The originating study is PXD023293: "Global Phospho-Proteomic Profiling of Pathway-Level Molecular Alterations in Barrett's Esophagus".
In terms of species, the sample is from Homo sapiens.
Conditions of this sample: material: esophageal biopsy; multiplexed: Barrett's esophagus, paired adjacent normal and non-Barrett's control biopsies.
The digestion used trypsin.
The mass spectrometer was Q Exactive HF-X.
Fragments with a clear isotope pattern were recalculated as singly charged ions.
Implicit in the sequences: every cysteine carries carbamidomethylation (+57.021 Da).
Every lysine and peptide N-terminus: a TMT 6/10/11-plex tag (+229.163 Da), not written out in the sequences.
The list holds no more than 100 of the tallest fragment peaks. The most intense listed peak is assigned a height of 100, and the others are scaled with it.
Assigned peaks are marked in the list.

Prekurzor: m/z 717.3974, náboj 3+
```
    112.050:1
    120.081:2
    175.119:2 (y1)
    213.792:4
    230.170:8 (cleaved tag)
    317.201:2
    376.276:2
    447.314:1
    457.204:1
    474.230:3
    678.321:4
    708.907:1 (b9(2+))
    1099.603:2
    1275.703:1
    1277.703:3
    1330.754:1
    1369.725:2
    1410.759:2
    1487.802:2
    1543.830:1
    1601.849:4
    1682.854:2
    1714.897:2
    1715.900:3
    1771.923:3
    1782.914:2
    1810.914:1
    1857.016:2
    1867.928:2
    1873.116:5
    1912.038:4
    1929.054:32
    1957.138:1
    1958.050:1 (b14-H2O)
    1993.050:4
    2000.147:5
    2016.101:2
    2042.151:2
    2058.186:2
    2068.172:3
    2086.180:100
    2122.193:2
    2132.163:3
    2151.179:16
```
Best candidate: RNVDSSGNKSVLMER
Match confidence: toss-up
Neutral mass: 2149.170 Da